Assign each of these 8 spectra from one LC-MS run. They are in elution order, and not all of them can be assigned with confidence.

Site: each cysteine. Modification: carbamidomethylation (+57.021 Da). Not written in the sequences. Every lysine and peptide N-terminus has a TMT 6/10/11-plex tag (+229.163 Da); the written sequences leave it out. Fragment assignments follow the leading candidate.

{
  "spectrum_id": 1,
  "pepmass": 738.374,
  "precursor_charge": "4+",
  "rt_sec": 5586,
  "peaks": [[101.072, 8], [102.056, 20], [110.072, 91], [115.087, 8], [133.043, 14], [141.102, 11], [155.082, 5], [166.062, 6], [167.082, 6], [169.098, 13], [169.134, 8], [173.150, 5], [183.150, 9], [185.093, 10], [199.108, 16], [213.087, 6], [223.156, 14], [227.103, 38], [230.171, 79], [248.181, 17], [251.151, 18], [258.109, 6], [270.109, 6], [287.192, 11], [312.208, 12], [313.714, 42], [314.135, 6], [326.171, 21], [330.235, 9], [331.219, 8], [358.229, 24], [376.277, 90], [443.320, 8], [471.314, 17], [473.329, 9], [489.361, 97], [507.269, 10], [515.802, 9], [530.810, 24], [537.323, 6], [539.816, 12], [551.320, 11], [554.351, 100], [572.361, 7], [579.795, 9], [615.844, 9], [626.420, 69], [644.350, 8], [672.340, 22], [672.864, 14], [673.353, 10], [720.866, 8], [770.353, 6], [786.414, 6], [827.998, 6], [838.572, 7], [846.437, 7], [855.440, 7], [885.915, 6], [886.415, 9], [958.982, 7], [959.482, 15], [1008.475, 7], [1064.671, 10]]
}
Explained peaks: Imm-E 102.056 | Imm-H 110.072 | Imm-C(cam) 133.043 | internal-PA-CO 141.102 | internal-SP-H2O 167.082 | internal-PA 169.098 | internal-SP 185.093 | internal-PE-CO 199.108 | internal-IH-CO 223.156 | internal-PE 227.103 | intact tag 230.171 | internal-IH 251.151 | b1 287.192 | y3^2+ 313.714 | internal-SPE 314.135 | internal-PEV 326.171 | a2 330.235 | b2 358.229 | y1 376.277 | a3 443.320 | b3 471.314 | y2 489.361 | b4-H3PO4 554.351 | b9-H3PO4^2+ 579.795 | y3 626.420 | b12-H3PO4^2+ 720.866 | y5 838.572 | b6 846.437 | y7 1064.671
Top hit: GAIT[+79.9663]PPRSS[+79.9663]PANTCSPEVIHLK - 30%; else GAITPPRS[+79.9663]S[+79.9663]PANTCSPEVIHLK - 25%; else GAITPPRSS[+79.9663]PANTCS[+79.9663]PEVIHLK - 15%; else GAIT[+79.9663]PPRS[+79.9663]SPANTCSPEVIHLK - 10%; else none of these - 20%
The peaks do not settle the modification site.

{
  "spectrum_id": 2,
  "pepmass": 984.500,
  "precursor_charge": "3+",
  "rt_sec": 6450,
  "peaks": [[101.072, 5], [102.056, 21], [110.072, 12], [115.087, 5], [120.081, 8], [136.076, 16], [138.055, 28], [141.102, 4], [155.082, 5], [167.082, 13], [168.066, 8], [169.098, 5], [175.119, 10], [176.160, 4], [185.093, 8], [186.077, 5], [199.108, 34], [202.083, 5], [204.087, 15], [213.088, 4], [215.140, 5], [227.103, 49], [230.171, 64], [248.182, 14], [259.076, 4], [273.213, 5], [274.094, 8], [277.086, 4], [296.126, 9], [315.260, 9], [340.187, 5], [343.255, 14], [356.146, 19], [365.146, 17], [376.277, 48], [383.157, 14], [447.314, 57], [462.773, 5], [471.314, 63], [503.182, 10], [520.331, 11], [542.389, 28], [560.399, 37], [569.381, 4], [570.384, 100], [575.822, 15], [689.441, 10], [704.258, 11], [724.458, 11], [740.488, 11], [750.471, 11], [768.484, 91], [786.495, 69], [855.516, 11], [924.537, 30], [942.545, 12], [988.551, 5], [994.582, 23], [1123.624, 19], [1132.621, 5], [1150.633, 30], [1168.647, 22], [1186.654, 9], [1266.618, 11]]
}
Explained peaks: Imm-Q 101.072 | Imm-E 102.056 | internal-PT 199.108 | internal-SN 202.083 | internal-LT 215.140 | internal-PE 227.103 | intact tag 230.171 | internal-EM[+15.9949]-H2O 259.076 | internal-EM[+15.9949] 277.086 | a1 315.260 | internal-PEL 340.187 | b1 343.255 | internal-PEE 356.146 | y1 376.277 | y2 447.314 | b2 471.314 | internal-PEEM[+15.9949] 503.182 | a3 542.389 | y3 560.399 | b3 570.384 | y4 689.441 | internal-PEEM[+15.9949]SN 704.258 | a5 740.488 | b5-H2O 750.471 | b5 768.484 | y5 786.495 | y6-H3PO4 855.516 | y7-H3PO4 942.545 | b7 994.582 | b8 1123.624 | y9-H3PO4 1168.647 | y9 1266.618
Top hit: LQVPTPEEM[+15.9949]SNLTPESS[+79.9663]PELAK - 90%; else LQVPTPEEM[+15.9949]SNLTPES[+79.9663]SPELAK - 5%
The peaks do not settle the modification site.

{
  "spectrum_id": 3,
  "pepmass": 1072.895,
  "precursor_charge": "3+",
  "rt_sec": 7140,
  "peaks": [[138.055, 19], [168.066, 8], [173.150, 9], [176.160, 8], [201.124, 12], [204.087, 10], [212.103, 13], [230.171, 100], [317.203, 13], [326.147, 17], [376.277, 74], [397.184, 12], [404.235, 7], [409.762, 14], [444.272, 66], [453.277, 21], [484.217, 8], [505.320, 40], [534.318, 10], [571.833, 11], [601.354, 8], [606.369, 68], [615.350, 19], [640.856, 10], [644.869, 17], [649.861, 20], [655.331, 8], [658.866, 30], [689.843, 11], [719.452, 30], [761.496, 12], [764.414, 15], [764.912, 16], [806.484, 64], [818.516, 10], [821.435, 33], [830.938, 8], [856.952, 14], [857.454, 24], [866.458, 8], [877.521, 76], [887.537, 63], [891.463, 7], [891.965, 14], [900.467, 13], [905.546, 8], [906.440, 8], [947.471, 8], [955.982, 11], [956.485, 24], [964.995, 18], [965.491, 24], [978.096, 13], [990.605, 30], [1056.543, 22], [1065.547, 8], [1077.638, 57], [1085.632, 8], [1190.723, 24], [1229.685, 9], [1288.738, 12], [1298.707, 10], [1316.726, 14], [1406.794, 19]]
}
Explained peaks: internal-LS 201.124 | internal-PN 212.103 | intact tag 230.171 | b1 317.203 | internal-PNN 326.147 | y1 376.277 | internal-PNNA 397.184 | b2 404.235 | b4^2+ 409.762 | b5-H2O^2+ 444.272 | b5^2+ 453.277 | internal-PNNAS 484.217 | y2 505.320 | b8-H3PO4^2+ 571.833 | y3 606.369 | b9-H3PO4^2+ 615.350 | b9-H2O^2+ 655.331 | b10-H3PO4^2+ 658.866 | y4 719.452 | b3 761.496 | b12-H3PO4^2+ 764.414 | b12-H3PO4^2+ isotope 764.912 | y5 806.484 | b4 818.516 | b13-H3PO4^2+ 821.435 | b14-H3PO4^2+ 856.952 | b14-H3PO4^2+ isotope 857.454 | y6 877.521 | b5-H2O 887.537 | b15-H3PO4^2+ 900.467 | b5 905.546 | b16-H3PO4^2+ 964.995 | b16-H3PO4^2+ isotope 965.491 | y7 990.605 | y8 1077.638 | b7-H3PO4 1085.632 | y9 1190.723 | b9-H3PO4 1229.685 | b10-H3PO4 1316.726 | y11 1406.794
Top hit: SSKGSPT[+79.9663]GSSPNNASELSLASLTEK - 50%; else SSKGS[+79.9663]PTGSSPNNASELSLASLTEK - 40%; else SSKGSPTGS[+79.9663]SPNNASELSLASLTEK - 5%
The peaks do not settle the modification site.

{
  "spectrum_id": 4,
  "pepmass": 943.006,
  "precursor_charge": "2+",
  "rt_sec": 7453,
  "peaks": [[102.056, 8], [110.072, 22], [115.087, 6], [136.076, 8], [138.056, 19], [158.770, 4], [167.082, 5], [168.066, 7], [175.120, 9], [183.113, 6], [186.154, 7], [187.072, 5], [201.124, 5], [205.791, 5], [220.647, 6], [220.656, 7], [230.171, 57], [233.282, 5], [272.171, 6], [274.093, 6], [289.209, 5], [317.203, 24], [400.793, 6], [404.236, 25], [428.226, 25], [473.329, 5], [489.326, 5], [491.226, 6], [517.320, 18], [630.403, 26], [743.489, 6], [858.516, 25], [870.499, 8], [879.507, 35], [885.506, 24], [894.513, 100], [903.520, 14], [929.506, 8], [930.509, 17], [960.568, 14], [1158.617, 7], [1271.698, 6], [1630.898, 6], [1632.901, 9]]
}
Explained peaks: y1 175.120 | intact tag 230.171 | a1 289.209 | b1 317.203 | b2 404.236 | y4-H3PO4 428.226 | a3 489.326 | b3 517.320 | b4 630.403 | b5 743.489 | b6 858.516 | y9-H3PO4 929.506
Top hit: SSLLLDTVTSIPS[+79.9663]SR - 50%; else SSLLLDTVTSIPSS[+79.9663]R - 35%; else SSLLLDT[+79.9663]VTSIPSSR - 5%; else SSLLLDTVTS[+79.9663]IPSSR - 5%
The peaks do not settle the modification site.

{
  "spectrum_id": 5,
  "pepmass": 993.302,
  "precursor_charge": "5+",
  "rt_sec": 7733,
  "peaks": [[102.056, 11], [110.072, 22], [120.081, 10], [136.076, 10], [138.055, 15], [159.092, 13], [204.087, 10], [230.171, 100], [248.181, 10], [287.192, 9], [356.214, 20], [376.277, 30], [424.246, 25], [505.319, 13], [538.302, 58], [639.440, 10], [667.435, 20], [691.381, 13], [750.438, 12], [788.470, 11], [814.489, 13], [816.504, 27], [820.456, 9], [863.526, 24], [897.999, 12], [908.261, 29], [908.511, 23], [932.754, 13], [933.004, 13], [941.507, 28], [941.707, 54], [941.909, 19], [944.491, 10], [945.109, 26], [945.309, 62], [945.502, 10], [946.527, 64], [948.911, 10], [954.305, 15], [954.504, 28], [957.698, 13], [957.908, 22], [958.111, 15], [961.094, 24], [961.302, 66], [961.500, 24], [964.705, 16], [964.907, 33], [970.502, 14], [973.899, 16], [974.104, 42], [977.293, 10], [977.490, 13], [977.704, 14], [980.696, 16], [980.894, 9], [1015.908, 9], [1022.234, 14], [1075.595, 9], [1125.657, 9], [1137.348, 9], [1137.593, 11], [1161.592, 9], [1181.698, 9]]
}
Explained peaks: Imm-E 102.056 | Imm-H 110.072 | Imm-Y 136.076 | intact tag 230.171 | b1 287.192 | b2-H3PO4 356.214 | y1 376.277 | y5^2+ 424.246 | y2 505.319 | y7^2+ 538.302 | y4 691.381 | y16^3+ 750.438 | y19^3+ 863.526 | y14^2+ 897.999 | y15^2+ 946.527 | y7 1075.595 | y17^2+ 1181.698
Top hit: GS[+79.9663]Y[+79.9663]M[+15.9949]EVEDNRSQVETEDLILKPGVVHVIDIDRGEEK - 45%; else GS[+79.9663]YM[+15.9949]EVEDNRS[+79.9663]QVETEDLILKPGVVHVIDIDRGEEK - 25%; else GS[+79.9663]YM[+15.9949]EVEDNRSQVET[+79.9663]EDLILKPGVVHVIDIDRGEEK - 15%
The peaks do not settle the modification site.

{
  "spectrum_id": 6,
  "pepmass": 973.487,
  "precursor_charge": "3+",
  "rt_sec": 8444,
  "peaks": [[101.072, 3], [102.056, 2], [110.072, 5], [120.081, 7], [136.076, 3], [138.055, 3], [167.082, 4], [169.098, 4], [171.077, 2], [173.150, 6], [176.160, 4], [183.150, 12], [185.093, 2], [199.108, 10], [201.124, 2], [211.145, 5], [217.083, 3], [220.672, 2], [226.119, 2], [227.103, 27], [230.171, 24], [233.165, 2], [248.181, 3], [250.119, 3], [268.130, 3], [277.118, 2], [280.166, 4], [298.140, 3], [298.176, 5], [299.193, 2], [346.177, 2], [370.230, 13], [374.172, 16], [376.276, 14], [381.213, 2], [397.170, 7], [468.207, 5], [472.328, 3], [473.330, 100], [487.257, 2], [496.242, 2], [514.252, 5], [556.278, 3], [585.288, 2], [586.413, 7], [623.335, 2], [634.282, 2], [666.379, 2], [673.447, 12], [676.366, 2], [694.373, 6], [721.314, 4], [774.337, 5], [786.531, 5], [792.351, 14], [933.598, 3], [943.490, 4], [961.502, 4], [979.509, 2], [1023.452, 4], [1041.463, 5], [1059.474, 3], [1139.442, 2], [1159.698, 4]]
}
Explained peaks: Imm-E 102.056 | Imm-F 120.081 | internal-PS-H2O 167.082 | internal-AP 169.098 | internal-PL-CO 183.150 | internal-PS 185.093 | internal-TP 199.108 | internal-LS 201.124 | internal-PL 211.145 | internal-TD 217.083 | internal-PE 227.103 | intact tag 230.171 | internal-EF 277.118 | internal-PLS-H2O 280.166 | internal-APE 298.140 | internal-PLS 298.176 | b2-H3PO4 370.230 | internal-PEF 374.172 | y1 376.276 | b1 397.170 | b2 468.207 | y2 473.330 | internal-PEFL 487.257 | internal-PLSTD 514.252 | internal-PLSTDA 585.288 | y3 586.413 | b4-H3PO4 634.282 | y4 673.447 | b5-H3PO4 721.314 | y5 786.531 | b6-H3PO4 792.351 | y6 933.598 | y8 1159.698
Top hit: S[+79.9663]APS[+79.9663]SAPSTPLSTDAPEFLSIPK - 45%; else S[+79.9663]APSS[+79.9663]APSTPLSTDAPEFLSIPK - 40%; else S[+79.9663]APSSAPST[+79.9663]PLSTDAPEFLSIPK - 10%
The peaks do not settle the modification site.

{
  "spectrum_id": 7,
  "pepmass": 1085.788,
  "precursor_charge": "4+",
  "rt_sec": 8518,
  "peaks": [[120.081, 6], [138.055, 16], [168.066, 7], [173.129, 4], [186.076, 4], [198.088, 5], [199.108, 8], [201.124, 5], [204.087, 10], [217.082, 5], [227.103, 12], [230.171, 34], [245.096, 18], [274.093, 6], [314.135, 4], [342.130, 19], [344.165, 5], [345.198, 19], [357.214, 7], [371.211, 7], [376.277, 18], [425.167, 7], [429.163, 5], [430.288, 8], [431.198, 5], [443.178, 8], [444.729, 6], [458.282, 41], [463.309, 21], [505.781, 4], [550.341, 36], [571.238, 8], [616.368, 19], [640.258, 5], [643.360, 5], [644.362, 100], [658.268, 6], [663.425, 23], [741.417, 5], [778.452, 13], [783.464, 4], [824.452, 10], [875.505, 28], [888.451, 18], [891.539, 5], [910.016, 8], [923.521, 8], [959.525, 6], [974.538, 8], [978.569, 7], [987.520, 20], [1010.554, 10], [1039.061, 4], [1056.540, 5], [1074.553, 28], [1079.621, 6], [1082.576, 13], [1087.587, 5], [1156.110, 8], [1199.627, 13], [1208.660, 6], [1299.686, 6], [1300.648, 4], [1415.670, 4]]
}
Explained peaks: Imm-F 120.081 | internal-SL-CO 173.129 | internal-PE-CO 199.108 | internal-SL 201.124 | internal-DT 217.082 | internal-PE 227.103 | intact tag 230.171 | internal-PM[+15.9949] 245.096 | internal-SPE 314.135 | internal-PED 342.130 | internal-PM[+15.9949]V 344.165 | b1 345.198 | y1 376.277 | internal-SPED 429.163 | a2 430.288 | internal-PM[+15.9949]VS 431.198 | internal-PEDT 443.178 | b2 458.282 | y2 463.309 | y3 550.341 | internal-PEDTQ 571.238 | a3 616.368 | b3 644.362 | internal-PEDTQS 658.268 | y4 663.425 | b4 741.417 | y5 778.452 | y10^2+ 783.464 | b5-CH4SO 824.452 | y12^2+ 875.505 | b5 888.451 | y6 891.539 | y13-H3PO4^2+ 910.016 | b6-CH4SO 923.521 | a6 959.525 | y14-H3PO4^2+ 974.538 | y7 978.569 | b6 987.520 | b7-CH4SO 1010.554 | y15-H3PO4^2+ 1039.061 | b7-H2O 1056.540 | b7 1074.553 | y8 1079.621 | y16-H3PO4^2+ 1082.576 | y17-H3PO4^2+ 1156.110 | y18-H3PO4^2+ 1199.627 | y9 1208.660 | y20-H3PO4^2+ 1299.686 | b9 1300.648 | b10 1415.670
Top hit: DLWPM[+15.9949]VSPEDTQSLSFSEES[+79.9663]PSKETSLDISSK - 98%

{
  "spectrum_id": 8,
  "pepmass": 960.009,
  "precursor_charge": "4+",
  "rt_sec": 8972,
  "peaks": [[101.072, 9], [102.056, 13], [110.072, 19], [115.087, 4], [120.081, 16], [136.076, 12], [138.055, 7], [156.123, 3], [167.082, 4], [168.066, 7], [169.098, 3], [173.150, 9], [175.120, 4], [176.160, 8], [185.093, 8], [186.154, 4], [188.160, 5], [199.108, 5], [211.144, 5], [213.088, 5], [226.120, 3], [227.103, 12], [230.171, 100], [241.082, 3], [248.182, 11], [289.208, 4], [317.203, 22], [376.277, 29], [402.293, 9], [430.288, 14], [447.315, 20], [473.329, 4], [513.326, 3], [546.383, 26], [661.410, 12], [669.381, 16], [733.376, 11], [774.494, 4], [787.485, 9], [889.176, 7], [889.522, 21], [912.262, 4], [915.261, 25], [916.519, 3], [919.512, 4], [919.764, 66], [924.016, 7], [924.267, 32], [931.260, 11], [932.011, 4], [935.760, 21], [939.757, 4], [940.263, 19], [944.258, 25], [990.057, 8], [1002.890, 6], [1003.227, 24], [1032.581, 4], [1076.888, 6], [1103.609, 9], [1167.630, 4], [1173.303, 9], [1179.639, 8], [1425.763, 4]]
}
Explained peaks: Imm-E 102.056 | Imm-F 120.081 | intact tag 230.171 | a1 289.208 | b1 317.203 | y1 376.277 | a2 402.293 | b2 430.288 | y2 447.315 | b3-CH4SO 513.326 | y3 546.383 | y4 661.410 | b5-H3PO4 733.376 | y5 774.494 | y10^2+ 787.485 | y17^3+ 889.176 | y12^2+ 916.519 | y13^2+ 990.057 | y20^3+ 1002.890 | y7 1032.581 | y8 1103.609
Top hit: SLM[+15.9949]SS[+79.9663]PEDLTKDFEELKAEEIDVAK - 70%; else SLM[+15.9949]S[+79.9663]SPEDLTKDFEELKAEEIDVAK - 25%
The peaks do not settle the modification site.

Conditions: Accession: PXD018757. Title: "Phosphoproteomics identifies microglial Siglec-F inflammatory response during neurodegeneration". The sample derives from Mus musculus. Conditions of this sample: method: TMT labelled, phosphopeptide enrichment, LC-MS/MS. The protease here was trypsin. Fragmentation was carried out by HCD.